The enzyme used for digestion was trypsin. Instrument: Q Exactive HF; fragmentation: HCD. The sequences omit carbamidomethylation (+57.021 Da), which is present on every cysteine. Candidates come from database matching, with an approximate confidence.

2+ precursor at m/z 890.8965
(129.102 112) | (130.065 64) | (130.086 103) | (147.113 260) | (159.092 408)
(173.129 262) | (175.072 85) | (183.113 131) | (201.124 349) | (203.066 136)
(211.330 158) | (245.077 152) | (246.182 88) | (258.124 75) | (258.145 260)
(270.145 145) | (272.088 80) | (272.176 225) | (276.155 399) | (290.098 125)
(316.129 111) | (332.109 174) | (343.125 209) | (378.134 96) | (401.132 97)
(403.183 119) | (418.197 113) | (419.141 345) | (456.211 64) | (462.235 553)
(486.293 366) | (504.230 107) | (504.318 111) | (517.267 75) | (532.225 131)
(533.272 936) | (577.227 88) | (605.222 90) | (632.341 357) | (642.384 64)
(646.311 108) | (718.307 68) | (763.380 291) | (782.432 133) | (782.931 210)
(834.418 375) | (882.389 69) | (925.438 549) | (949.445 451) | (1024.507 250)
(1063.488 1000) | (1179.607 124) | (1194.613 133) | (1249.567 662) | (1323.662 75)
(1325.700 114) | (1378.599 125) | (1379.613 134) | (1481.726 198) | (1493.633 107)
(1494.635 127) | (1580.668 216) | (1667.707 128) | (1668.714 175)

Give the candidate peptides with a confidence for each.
{"ISSDEWNDAMVAWEK": "99%"}

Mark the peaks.
147.113 (y1), 276.155 (y2), 462.235 (y3), 533.272 (y4), 632.341 (y5), 763.380 (y6), 834.418 (y7), 949.445 (y8), 1063.488 (y9), 1249.567 (y10), 1378.599 (y11), 1493.633 (y12), 1580.668 (y13), 1667.707 (y14), 201.124 (b2), 403.183 (b4), 532.225 (b5), 718.307 (b6), 129.102 (y1-18), 130.086 (y1-17), 258.145 (y2-18), 183.113 (b2-18), 270.145 (b3-18), 173.129 (a2), 504.230 (a5), 882.389 (parent-17^2), 175.072 (internal SS), 203.066 (internal SD), 245.077 (internal DE), 258.124 (internal AW), 272.088 (internal SSD-18), 290.098 (internal SSD), 316.129 (internal EW), 332.109 (internal SDE), 419.141 (internal SSDE), 159.092 (Imm-W), 1379.613 (y11 M+1), 1494.635 (y12 M+1), 1668.714 (y14 M+1)